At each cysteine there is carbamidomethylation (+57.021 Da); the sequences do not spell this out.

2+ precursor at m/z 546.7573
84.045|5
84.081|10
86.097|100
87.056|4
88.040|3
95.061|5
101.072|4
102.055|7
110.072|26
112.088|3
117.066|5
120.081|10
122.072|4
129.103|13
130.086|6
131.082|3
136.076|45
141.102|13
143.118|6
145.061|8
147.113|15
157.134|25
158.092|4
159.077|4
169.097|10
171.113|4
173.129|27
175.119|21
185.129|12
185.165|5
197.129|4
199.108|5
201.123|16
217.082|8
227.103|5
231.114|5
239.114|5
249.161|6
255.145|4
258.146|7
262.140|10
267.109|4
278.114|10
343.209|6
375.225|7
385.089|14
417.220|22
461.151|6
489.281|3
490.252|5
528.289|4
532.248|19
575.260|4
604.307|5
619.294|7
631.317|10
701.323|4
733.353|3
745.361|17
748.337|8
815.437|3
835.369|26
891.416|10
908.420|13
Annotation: 147.113 is y1+ +K, 262.140 is y2+ +D, 375.225 is y3+ +L, 490.252 is y4+ +D, 619.294 is y5+ +E, 748.337 is y6+ +E, 835.369 is y7+ +S, 145.061 is b2+ +SG, 258.146 is b3+ +L, 129.103 is y1-H2O+, 130.086 is y1-NH3+, 117.066 is a2+, 461.151 is int. SEED, 84.045 is imm. E-H2O, 84.081 is imm. K-NH3, 86.097 is imm. L/I, 88.040 is imm. D, 102.055 is imm. E
Rank 1: SGLSEEDLDK
Chance of being right: 99%
Elemental formula: C44H73N11O21 | Explained intensity: 36% | Cleavages seen: 8 of 9 | Protein: GTP-binding protein cgp-1 (cgp-1, Q18905) | Neutral mass: 1091.500 Da

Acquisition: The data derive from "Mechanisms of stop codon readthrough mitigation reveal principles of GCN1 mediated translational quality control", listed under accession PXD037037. The study's record names Caenorhabditis elegans and Homo sapiens. The peptides result from digestion with trypsin. The measurements used Q Exactive HF as the mass spectrometer and HCD for fragmentation.